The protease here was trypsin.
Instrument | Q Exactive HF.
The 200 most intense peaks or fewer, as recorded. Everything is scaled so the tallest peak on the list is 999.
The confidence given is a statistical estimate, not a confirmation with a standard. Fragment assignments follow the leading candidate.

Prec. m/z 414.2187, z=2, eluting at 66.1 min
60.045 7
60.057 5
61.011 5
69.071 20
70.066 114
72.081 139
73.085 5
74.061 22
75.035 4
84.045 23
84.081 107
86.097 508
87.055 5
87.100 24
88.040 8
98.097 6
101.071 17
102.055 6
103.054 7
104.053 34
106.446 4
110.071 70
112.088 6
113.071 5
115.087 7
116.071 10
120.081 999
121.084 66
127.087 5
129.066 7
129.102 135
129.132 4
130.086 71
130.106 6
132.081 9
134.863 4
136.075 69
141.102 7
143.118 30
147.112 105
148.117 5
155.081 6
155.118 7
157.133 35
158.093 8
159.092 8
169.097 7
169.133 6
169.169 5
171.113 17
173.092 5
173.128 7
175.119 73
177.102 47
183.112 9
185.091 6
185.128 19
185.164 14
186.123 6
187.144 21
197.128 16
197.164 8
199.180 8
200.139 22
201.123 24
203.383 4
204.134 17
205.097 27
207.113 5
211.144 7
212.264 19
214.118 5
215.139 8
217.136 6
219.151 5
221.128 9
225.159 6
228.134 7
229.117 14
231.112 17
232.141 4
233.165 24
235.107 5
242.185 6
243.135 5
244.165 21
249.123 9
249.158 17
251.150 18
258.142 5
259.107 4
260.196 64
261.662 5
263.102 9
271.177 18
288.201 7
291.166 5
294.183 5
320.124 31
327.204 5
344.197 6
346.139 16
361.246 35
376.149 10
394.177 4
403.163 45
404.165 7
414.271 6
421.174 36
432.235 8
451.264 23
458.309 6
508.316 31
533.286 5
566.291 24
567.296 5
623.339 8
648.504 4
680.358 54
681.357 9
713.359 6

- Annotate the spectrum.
  immonium T 74.061; immonium K-NH3 84.081; immonium L/I 86.097; immonium L/I+i 87.100; immonium D 88.040; immonium F 120.081; immonium F+i 121.084; y1-H2O 129.102; y1-NH3 130.086; y1-H2O+i 130.106; y1 147.112; y1+i 148.117; a2 177.102; internal-TL-CO 187.144; internal-TL-H2O 197.128; b2 205.097; internal-TL 215.139; internal-FT-CO 221.128; internal-FT-H2O 231.112; internal-DF-CO 235.107; y2-H2O 242.185; internal-FT 249.123; y2 260.196; internal-DF 263.102; b3 320.124; y3 361.246; internal-GDFT 421.174; y4 508.316; y5 623.339; y6 680.358; y6+i 681.357

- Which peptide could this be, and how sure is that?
  1. FGDFTLK - 0.99